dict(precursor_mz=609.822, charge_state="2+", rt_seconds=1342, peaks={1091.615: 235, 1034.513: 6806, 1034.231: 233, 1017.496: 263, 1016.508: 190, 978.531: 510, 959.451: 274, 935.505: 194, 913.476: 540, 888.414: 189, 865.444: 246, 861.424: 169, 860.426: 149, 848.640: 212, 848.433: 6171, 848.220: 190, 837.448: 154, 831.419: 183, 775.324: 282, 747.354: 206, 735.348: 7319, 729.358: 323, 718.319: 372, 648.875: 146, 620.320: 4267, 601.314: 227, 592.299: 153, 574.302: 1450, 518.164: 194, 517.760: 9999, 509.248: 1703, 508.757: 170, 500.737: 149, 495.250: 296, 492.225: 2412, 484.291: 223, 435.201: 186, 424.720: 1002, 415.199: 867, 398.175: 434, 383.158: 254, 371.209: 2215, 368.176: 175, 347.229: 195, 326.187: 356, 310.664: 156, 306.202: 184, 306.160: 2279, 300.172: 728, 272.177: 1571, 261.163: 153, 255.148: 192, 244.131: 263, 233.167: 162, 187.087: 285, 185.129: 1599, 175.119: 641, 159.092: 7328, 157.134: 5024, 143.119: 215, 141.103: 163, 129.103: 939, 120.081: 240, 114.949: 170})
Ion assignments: {"175.119": "y1 +R", "306.160": "y2 +M", "435.201": "y3 +E", "492.225": "y4 +G", "620.320": "y5 +K", "310.664": "y5^2+", "735.348": "y6 +D", "368.176": "y6^2+", "848.433": "y7 +L", "424.720": "y7^2+", "1034.513": "y8 +W", "517.760": "y8^2+", "574.302": "y9^2+ +I", "185.129": "b2 +AI", "371.209": "b3 +W", "484.291": "b4 +L", "913.476": "b8", "718.319": "y6-NH3", "1016.508": "y8-H2O", "508.757": "y8-H2O^2+", "509.248": "y8-NH3^2+", "157.134": "a2", "244.131": "int(DK)", "272.177": "int(IW-CO)", "300.172": "int(IW)", "415.199": "int(WLD)", "159.092": "immonium W"}
Likeliest peptide: AIWLDKGEMR (confidence 0.99)
Modified residues: none
Intensity explained: 88%
Cleavages seen: 9 of 9
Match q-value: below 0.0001
Source protein: Methyl coenzyme M reductase, component A2 (atwA, Q6LZK7)
Neutral mass: 1217.629 Da
Order not shown by the fragments: none

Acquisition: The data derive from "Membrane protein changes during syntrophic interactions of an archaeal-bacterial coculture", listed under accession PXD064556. Species listed for the study: Nitratidesulfovibrio vulgaris str. Hildenborough and Methanococcus maripaludis S2. Sample details: material: whole cells; medium: CCMA medium, anaerobic, 37 °C; time: stationary phase. The protein sample was treated with trypsin for digestion. Instrument: Orbitrap Exploris 480; fragmentation: HCD.